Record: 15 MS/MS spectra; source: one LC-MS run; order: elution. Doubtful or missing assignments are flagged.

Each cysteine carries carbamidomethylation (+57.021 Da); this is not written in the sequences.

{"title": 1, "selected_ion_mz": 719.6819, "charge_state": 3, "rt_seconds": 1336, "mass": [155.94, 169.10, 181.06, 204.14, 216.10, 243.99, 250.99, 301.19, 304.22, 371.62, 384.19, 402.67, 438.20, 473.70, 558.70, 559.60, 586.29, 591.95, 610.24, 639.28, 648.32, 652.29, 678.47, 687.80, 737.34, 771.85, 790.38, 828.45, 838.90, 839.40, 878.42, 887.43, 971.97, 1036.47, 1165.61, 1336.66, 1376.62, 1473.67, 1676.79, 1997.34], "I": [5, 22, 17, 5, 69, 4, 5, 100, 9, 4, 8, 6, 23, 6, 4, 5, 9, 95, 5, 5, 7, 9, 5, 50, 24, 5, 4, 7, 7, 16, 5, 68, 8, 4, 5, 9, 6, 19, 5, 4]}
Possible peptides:
  SQPAPPGAN(deam)GN(deam)GHAAGTAQAVPGK [fairly confident]
Mods: deamidation on N9 and deamidation on N11; Organism: Cupriavidus necator; Neutral mass: 2156.024 Da
What each peak is: PA internal (169.10) | y2 (204.14) | b2 (216.10) | y3 (301.19) | b4 (384.19) | PPGAN(deam) internal (438.20) | y18²⁺ (790.38) | y9 (828.45) | y19²⁺ (838.90) | y20-H2O²⁺ (878.42) | y20²⁺ (887.43) | y15 (1336.66) | y19 (1676.79)

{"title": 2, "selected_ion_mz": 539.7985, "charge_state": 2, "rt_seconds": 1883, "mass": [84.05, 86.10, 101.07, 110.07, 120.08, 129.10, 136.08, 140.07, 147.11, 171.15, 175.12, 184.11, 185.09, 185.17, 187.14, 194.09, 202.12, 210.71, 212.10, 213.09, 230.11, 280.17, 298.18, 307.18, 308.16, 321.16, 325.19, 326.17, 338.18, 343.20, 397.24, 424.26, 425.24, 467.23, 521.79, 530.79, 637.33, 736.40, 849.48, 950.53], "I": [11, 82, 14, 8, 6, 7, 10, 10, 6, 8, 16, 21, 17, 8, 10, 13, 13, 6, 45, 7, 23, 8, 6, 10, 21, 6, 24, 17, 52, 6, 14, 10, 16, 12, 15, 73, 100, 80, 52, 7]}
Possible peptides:
  QTIVVAEYR [confident]
Mods: none; Organism: Cupriavidus necator; Neutral mass: 1077.582 Da; Peptide ends: one end was not made by the enzyme
What each peak is: imm(E-H2O) (84.05) | imm(L/I) (86.10) | a1 (101.07) | imm(Y) (136.08) | y1 (175.12) | a2 (202.12) | b2-H2O (212.10) | b2-NH3 (213.09) | b2 (230.11) | y2-NH3 (321.16) | b3-H2O (325.19) | b3-NH3 (326.17) | y2 (338.18) | b3 (343.20) | b4-H2O (424.26) | y3 (467.23) | precursor-H2O²⁺ (530.79) | y5 (637.33) | y6 (736.40) | y7 (849.48) | y8 (950.53)

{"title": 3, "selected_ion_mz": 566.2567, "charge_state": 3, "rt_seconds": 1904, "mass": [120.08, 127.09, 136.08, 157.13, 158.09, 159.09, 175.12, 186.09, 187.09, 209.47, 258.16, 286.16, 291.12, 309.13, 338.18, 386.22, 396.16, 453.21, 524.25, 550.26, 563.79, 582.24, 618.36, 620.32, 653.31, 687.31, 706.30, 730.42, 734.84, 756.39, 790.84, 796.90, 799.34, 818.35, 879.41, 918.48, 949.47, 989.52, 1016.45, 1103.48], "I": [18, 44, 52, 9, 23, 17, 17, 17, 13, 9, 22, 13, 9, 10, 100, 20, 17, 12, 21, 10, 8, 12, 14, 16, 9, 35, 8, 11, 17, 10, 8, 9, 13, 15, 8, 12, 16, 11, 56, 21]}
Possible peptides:
  VWGNHSPTMYADYR [confident]
Mods: none; Organism: Cupriavidus necator; Neutral mass: 1695.748 Da; Peptide ends: one end was not made by the enzyme
What each peak is: imm(Y) (136.08) | y1-NH3 (158.09) | imm(W) (159.09) | y1 (175.12) | a2 (258.16) | b2 (286.16) | GNH internal (309.13) | y2 (338.18) | GNHS internal (396.16) | y3 (453.21) | y4 (524.25) | y5 (687.31) | y12²⁺ (706.30) | y13-NH3²⁺ (790.84) | y13²⁺ (799.34) | y6 (818.35) | b8 (879.41) | y8 (1016.45) | y9 (1103.48)

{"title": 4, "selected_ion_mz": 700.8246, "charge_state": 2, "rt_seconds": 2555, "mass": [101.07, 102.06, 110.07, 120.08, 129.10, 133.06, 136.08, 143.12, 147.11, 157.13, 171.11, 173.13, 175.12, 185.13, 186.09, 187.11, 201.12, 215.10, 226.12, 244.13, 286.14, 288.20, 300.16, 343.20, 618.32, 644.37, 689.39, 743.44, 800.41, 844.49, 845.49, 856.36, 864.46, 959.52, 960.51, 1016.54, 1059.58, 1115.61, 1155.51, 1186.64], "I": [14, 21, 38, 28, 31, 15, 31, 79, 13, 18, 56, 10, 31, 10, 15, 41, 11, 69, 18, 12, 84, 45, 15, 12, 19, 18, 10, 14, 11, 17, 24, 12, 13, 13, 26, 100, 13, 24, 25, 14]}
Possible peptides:
  GLEAN(deam)GHAFQELGG [doubtful]
Neutral mass: 1399.635 Da
What each peak is: imm(Q) (101.07) | imm(E) (102.06) | imm(H) (110.07) | imm(F) (120.08) | y2 (133.06) | a2 (143.12) | b2 (171.11) | b3 (300.16) | b11 (1155.51)

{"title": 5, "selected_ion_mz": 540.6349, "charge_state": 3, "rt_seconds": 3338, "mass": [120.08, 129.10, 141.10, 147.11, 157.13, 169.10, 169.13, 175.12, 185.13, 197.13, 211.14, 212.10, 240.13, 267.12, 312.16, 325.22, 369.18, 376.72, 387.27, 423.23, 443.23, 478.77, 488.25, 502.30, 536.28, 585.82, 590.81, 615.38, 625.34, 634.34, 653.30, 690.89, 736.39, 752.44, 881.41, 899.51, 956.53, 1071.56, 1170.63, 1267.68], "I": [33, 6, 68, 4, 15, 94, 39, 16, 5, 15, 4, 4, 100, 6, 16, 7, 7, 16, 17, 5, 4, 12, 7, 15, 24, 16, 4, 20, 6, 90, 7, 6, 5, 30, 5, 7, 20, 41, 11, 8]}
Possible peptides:
  (+26)-AAALPVDGFHIDLVR [fairly confident]
Mods: an acetaldehyde adduct on the N-terminus; Organism: Cupriavidus necator; Neutral mass: 1618.883 Da
What each peak is: imm(F) (120.08) | a2 (141.10) | AL-CO internal (157.13) | b2 (169.10) | PV-CO internal (169.13) | y1 (175.12) | AL internal (185.13) | PV internal (197.13) | LP internal (211.14) | b3 (240.13) | PVD internal (312.16) | PVDG internal (369.18) | y6²⁺ (376.72) | y3 (387.27) | y8²⁺ (478.77) | y4 (502.30) | y9²⁺ (536.28) | y10²⁺ (585.82) | y5 (615.38) | y11-H2O²⁺ (625.34) | y11²⁺ (634.34) | PVDGFH internal (653.30) | y12²⁺ (690.89) | y6 (752.44) | y7 (899.51) | y8 (956.53) | y9 (1071.56) | y10 (1170.63) | y11 (1267.68)

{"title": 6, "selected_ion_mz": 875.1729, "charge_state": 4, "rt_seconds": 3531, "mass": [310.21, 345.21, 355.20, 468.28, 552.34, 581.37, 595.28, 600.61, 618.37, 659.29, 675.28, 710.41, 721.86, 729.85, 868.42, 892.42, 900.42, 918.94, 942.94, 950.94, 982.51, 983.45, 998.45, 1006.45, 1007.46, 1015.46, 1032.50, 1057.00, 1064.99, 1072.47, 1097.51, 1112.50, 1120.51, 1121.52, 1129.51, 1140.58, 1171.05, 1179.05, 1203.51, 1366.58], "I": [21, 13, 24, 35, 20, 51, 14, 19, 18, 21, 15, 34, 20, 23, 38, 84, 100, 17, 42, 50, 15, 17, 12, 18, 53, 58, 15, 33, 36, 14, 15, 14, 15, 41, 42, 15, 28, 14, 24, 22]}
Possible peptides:
  ASPVLLEPMMAVEVETPEDYTGTVM(ox)GDLSSRR via the M+1 peak [leaning]
Neutral mass: 3496.662 Da (M+1 peak)
What each peak is: PVL internal (310.21) | b4 (355.20) | b5 (468.28) | PVLLE internal (552.34) | b6 (581.37) | y16³⁺ (600.61) | y5 (618.37) | PMMAVE internal (659.29) | b7 (710.41) | y13²⁺ (729.85) | y16-CH4SO²⁺ (868.42) | y16²⁺ (900.42) | y17-CH4SO²⁺ (918.94) | y17²⁺ (950.94) | y18-H2O²⁺ (1006.45) | y18²⁺ (1015.46) | y19²⁺ (1064.99) | y20-CH4SO²⁺ (1097.51) | y20-H2O²⁺ (1120.51) | y20²⁺ (1129.51) | b11 (1140.58) | y21²⁺ (1179.05)

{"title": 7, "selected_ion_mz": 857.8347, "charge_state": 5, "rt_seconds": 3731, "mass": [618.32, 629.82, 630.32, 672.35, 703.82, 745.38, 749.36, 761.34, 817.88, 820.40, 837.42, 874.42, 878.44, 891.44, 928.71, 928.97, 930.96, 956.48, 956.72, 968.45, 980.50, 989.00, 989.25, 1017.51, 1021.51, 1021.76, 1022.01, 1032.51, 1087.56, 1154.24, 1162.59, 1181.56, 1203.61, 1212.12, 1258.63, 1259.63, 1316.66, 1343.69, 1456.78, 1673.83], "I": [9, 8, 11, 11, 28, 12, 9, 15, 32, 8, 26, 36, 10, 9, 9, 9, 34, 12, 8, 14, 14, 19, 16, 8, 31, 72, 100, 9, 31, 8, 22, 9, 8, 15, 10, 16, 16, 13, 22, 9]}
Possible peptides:
  TVMLQHIAHAIANNHPEADLFVLLIDERPEEVTEMMR via the M+2 peak [fairly confident]
Mods: none; Organism: Cupriavidus necator; Neutral mass: 4284.137 Da (M+2 peak)
What each peak is: y11²⁺ (703.82) | y12²⁺ (761.34) | y13²⁺ (817.88) | y14²⁺ (874.42) | y15²⁺ (930.96) | y16²⁺ (980.50) | b19²⁺ (1032.51) | y30³⁺ (1154.24) | b21²⁺ (1162.59) | y20²⁺ (1203.61) | b22²⁺ (1212.12) | y22²⁺ (1316.66)

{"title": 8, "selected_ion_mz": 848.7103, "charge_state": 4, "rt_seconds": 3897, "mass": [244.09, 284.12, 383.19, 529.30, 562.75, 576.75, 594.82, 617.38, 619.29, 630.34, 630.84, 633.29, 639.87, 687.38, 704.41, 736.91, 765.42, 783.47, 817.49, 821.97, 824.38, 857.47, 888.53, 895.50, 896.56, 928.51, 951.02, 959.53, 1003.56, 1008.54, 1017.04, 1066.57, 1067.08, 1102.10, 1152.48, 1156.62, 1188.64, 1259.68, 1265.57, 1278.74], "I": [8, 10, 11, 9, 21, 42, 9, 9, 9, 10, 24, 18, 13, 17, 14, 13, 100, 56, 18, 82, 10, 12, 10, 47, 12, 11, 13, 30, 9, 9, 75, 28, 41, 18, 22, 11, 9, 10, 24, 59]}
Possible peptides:
  SIPHVVAIADGQAVDQFIGVLPESGLREFLGR via the M+1 peak [fairly confident]
Mods: none; Organism: Cupriavidus necator; Neutral mass: 3390.812 Da (M+1 peak)
What each peak is: DQ internal (244.09) | b12²⁺ (594.82) | PHVVAI internal (617.38) | b13²⁺ (630.34) | y11²⁺ (630.84) | y12²⁺ (687.38) | b7 (704.41) | y13²⁺ (736.91) | y14²⁺ (765.42) | b8 (817.49) | y15²⁺ (821.97) | b9 (888.53) | y16²⁺ (895.50) | y17-NH3²⁺ (951.02) | y17²⁺ (959.53) | b10 (1003.56) | y18-NH3²⁺ (1008.54) | y18²⁺ (1017.04) | y20²⁺ (1102.10) | b12 (1188.64) | b13 (1259.68)

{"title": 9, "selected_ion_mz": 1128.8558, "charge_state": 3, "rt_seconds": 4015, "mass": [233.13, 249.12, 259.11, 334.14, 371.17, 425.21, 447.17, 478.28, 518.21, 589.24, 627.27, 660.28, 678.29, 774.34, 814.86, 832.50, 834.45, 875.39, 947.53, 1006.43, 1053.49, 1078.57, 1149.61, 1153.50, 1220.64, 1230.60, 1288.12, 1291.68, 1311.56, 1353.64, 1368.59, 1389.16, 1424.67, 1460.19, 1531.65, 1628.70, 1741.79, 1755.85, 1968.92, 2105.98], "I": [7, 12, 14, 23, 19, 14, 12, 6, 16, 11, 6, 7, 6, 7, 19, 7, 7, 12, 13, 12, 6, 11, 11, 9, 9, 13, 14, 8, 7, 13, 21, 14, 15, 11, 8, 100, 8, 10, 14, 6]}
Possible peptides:
  EFGMAAAMN(deam)GIALHGGLIPYGGTFMTFSDYSR via the M+1 peak [fairly confident]
Mods: deamidation on N9; Organism: Cupriavidus necator; Neutral mass: 3383.546 Da (M+1 peak)
What each peak is: a2 (249.12) | b2-H2O (259.11) | b3 (334.14) | y3 (425.21) | b4-H2O (447.17) | b5-H2O (518.21) | b6-H2O (589.24) | y5 (627.27) | b7-H2O (660.28) | b7 (678.29) | y6 (774.34) | y14²⁺ (814.86) | y7 (875.39) | y8 (1006.43) | y19²⁺ (1053.49) | y9 (1153.50) | y23²⁺ (1230.60) | y24²⁺ (1288.12) | y11 (1311.56) | y25²⁺ (1353.64) | y12 (1368.59) | y26²⁺ (1389.16) | y27²⁺ (1424.67) | y28²⁺ (1460.19) | y13 (1531.65) | y14 (1628.70) | y15 (1741.79) | b18 (1755.85) | y18 (1968.92) | y19 (2105.98)

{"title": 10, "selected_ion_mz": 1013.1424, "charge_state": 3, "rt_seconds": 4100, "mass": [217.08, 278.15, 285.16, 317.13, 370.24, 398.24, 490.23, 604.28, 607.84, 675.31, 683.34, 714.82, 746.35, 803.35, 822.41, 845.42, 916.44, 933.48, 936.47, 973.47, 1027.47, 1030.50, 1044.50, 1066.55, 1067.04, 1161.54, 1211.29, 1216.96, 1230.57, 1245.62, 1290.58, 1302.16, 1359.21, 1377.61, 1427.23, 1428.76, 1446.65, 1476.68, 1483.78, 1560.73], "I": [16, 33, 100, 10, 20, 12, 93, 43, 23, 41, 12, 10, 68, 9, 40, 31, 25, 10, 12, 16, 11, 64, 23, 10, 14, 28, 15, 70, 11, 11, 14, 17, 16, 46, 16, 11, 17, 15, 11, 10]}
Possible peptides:
  VASESSAGNLGAWSELVSEMGQVAANPDMK via the M+2 peak [confident]
Mods: none; Organism: Cupriavidus necator; Neutral mass: 3036.405 Da (M+2 peak)
What each peak is: SE internal (217.08) | y2 (278.15) | GNL internal (285.16) | MGQ internal (317.13) | y4 (490.23) | y5 (604.28) | y6 (675.31) | y7 (746.35) | b9 (803.35) | y8 (845.42) | b10 (916.44) | b12-NH3 (1027.47) | y10 (1030.50) | b12 (1044.50) | y11 (1161.54) | b13 (1230.57) | y12 (1290.58) | y13 (1377.61) | b15 (1446.65) | y14 (1476.68)

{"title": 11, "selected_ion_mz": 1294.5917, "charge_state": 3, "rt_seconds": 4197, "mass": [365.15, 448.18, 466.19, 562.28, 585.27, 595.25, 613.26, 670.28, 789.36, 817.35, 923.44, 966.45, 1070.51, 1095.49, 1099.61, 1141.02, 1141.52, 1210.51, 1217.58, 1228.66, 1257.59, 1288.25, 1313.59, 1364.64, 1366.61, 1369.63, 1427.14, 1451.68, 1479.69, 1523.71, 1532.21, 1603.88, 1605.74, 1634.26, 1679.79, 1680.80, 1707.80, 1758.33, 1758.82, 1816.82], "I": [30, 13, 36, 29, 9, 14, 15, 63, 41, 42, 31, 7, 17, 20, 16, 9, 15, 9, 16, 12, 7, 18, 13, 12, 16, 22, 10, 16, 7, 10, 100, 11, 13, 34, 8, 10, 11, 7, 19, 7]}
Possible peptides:
  LHDTFGFPLDLTQDVCREQEIGVDEAAFDAAMNR via the M+1 peak [fairly confident]
Mods: only the fixed ones; Organism: Cupriavidus necator; Neutral mass: 3880.753 Da (M+1 peak)
What each peak is: y5 (562.28) | y9 (966.45) | y10 (1095.49) | y20²⁺ (1141.02) | y20²⁺+i (1141.52) | y11 (1210.51) | precursor-H2O³⁺ (1288.25) | y13 (1366.61) | y24²⁺ (1369.63) | y25²⁺ (1427.14) | y14 (1479.69) | y27-NH3²⁺ (1523.71) | y27²⁺ (1532.21) | y28²⁺ (1605.74) | y29²⁺ (1634.26) | y30²⁺ (1707.80) | y31²⁺ (1758.33) | y31²⁺+i (1758.82)

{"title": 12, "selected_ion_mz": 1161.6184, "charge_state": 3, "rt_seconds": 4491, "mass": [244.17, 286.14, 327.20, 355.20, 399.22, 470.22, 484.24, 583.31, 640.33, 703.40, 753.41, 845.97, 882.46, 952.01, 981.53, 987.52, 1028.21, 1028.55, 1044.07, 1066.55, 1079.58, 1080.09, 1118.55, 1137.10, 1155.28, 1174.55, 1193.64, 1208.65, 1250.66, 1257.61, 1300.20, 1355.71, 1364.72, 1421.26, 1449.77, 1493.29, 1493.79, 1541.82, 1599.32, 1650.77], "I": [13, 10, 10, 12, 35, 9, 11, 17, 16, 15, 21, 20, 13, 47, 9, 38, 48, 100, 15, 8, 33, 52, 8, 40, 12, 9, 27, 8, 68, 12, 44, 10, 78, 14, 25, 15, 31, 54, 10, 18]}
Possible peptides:
  LGIDPSGIEVNLDALAPDAVDRANQVLTSTLFR via the M+2 peak [confident]
Mods: none; Neutral mass: 3481.833 Da (M+2 peak)
What each peak is: GID internal (286.14) | VNL internal (327.20) | PSGI internal (355.20) | b4 (399.22) | PSGIE internal (484.24) | b6 (583.31) | b7 (640.33) | y12²⁺ (703.40) | b8 (753.41) | y15²⁺ (845.97) | b9 (882.46) | y17²⁺ (952.01) | b10 (981.53) | y18²⁺ (987.52) | y19²⁺ (1044.07) | y30³⁺ (1066.55) | y20²⁺ (1079.58) | y20²⁺+i (1080.09) | y21²⁺ (1137.10) | precursor-NH3³⁺ (1155.28) | y22²⁺ (1193.64) | b12 (1208.65) | y23²⁺ (1250.66) | y24²⁺ (1300.20) | y25-H2O²⁺ (1355.71) | y25²⁺ (1364.72) | y26²⁺ (1421.26) | y27²⁺ (1449.77) | y28²⁺ (1493.29) | y28²⁺+i (1493.79) | y29²⁺ (1541.82) | y30²⁺ (1599.32)

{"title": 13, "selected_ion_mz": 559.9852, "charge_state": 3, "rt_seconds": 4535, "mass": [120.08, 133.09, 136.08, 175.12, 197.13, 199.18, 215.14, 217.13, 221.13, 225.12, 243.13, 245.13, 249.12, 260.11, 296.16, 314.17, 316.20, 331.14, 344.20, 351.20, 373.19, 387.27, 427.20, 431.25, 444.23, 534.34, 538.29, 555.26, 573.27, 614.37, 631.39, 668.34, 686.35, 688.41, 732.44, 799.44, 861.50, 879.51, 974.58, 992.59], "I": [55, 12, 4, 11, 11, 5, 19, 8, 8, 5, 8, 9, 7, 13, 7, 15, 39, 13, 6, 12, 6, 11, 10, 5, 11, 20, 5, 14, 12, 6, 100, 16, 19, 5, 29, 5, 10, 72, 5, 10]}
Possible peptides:
  ELAMQLIFTPFVLR [confident]
Mods: none; Organism: Cupriavidus necator; Neutral mass: 1676.934 Da; Peptide ends: one end was not made by the enzyme
What each peak is: imm(F) (120.08) | y1 (175.12) | a2 (215.14) | PF-CO internal (217.13) | FT-CO internal (221.13) | b2-H2O (225.12) | b2 (243.13) | PF internal (245.13) | FT internal (249.12) | MQ internal (260.11) | b3-H2O (296.16) | b3 (314.17) | y5²⁺ (316.20) | AMQ internal (331.14) | PFV internal (344.20) | MQL internal (373.19) | y3 (387.27) | b4-H2O (427.20) | y7-H2O²⁺ (431.25) | LAMQ internal (444.23) | y4 (534.34) | b5-H2O (555.26) | b5 (573.27) | y5-NH3 (614.37) | y5 (631.39) | b6-H2O (668.34) | b6 (686.35) | y6 (732.44) | b7 (799.44) | y7-H2O (861.50) | y7 (879.51) | y8-H2O (974.58) | y8 (992.59)

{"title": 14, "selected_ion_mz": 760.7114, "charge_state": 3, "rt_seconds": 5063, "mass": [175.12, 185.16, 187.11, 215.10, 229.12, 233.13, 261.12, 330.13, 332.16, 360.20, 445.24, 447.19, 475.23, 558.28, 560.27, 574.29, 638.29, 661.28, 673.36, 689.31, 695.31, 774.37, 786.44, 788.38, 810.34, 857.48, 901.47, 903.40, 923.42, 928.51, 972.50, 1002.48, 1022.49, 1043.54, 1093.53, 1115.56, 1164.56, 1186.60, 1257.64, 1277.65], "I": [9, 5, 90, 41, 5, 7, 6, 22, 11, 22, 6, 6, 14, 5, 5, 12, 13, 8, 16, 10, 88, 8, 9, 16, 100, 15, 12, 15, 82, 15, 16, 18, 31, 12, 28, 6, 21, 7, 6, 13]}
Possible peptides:
  DVDPYALEVLAAVLN(deam)GYDNAR via the M+1 peak [fairly confident]
Mods: deamidation on N15; Organism: Cupriavidus necator; Neutral mass: 2279.112 Da (M+1 peak)
What each peak is: y1 (175.12) | a2 (187.11) | b2 (215.10) | EV internal (229.12) | PY-CO internal (233.13) | PY internal (261.12) | b3 (330.13) | PYA internal (332.16) | y3 (360.20) | PYAL internal (445.24) | DPYA internal (447.19) | y4 (475.23) | PYALE internal (574.29) | y5 (638.29) | b6 (661.28) | PYALEV internal (673.36) | y6 (695.31) | b7 (774.37) | y7 (810.34) | b8 (903.40) | y8 (923.42) | b9 (1002.48) | y9 (1022.49) | y10 (1093.53) | b10 (1115.56) | y11 (1164.56) | b11 (1186.60) | b12 (1257.64) | y12 (1277.65)

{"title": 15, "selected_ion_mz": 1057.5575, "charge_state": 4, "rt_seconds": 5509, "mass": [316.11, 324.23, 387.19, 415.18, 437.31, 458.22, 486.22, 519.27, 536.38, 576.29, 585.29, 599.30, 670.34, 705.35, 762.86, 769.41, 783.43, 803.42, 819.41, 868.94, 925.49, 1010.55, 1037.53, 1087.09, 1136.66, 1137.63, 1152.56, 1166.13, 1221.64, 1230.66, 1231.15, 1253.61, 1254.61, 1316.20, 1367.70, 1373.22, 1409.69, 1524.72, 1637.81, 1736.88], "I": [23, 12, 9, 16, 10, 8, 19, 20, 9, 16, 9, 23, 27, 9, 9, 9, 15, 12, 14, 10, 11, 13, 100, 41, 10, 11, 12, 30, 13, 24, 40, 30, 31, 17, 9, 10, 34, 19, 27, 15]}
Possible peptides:
  AEDVALALNLDELLDGIEGTPLLLVLDGVTDPHNLGACLR via the M+2 peak [confident]
Mods: only the fixed ones; Organism: Cupriavidus necator; Neutral mass: 4226.201 Da (M+2 peak)
What each peak is: b3 (316.11) | PLL internal (324.23) | a4 (387.19) | b4 (415.18) | PLLL internal (437.31) | a5 (458.22) | b5 (486.22) | y4 (519.27) | PLLLV internal (536.38) | y5 (576.29) | b6 (599.30) | b7 (670.34) | y13²⁺ (705.35) | y14²⁺ (762.86) | b8 (783.43) | y7 (803.42) | y15²⁺ (819.41) | y16²⁺ (868.94) | y17²⁺ (925.49) | b10 (1010.55) | y9 (1037.53) | y20²⁺ (1087.09) | y10 (1152.56) | y22²⁺ (1166.13) | y23-H2O²⁺ (1221.64) | y23²⁺ (1230.66) | y23²⁺+i (1231.15) | y11 (1253.61) | b12 (1254.61) | b13 (1367.70) | y26²⁺ (1373.22) | y13 (1409.69) | y14 (1524.72) | y15 (1637.81) | y16 (1736.88)

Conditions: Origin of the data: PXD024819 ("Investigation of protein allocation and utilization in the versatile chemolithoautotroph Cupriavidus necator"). This sample is of Cupriavidus necator H16 origin. Recorded for this sample: strain: H16 (DSM 428); genome: GCA_000009285.2; material: whole cells; setting: chemostat steady state; medium: minimal medium, ammonium limitation (fructose carbon source); dilution rate: 0.20 per hour. Proteolytic enzyme: trypsin. For these measurements the instrument was Q Exactive HF and fragmentation was done by HCD.